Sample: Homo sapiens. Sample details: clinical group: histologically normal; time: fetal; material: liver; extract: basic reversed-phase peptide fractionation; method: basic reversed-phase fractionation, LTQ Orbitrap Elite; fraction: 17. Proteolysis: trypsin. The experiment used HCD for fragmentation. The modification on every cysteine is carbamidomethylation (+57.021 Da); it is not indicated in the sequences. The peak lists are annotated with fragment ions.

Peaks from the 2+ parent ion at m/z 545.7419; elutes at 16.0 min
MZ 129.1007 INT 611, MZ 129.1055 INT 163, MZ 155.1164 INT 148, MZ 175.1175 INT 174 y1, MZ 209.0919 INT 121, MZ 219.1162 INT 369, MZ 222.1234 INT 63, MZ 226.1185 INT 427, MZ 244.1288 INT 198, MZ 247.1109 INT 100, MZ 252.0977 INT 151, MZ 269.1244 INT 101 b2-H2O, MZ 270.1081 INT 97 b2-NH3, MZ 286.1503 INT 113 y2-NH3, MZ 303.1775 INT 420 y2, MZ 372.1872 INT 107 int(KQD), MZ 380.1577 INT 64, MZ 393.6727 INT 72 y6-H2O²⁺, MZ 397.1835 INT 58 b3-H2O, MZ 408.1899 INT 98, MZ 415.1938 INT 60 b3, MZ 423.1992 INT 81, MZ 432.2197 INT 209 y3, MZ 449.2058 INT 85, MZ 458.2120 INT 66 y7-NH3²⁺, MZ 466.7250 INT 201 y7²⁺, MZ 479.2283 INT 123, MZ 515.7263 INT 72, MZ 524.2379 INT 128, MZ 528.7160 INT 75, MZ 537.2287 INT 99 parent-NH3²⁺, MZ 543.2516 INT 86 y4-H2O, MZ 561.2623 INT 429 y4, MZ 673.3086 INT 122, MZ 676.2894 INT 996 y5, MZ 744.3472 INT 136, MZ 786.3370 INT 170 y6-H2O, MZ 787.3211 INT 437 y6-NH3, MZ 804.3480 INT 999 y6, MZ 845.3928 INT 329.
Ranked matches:
1. [Carbamyl]-DKQDEEQR (99%)
Molecular formula: C41H67N15O20
Theoretical neutral mass: 1089.4687 Da
Matched intensity: 57%
Source protein: Calreticulin (CALR, P27797)
Taxon: Homo sapiens
Order not fixed by the main ion series: none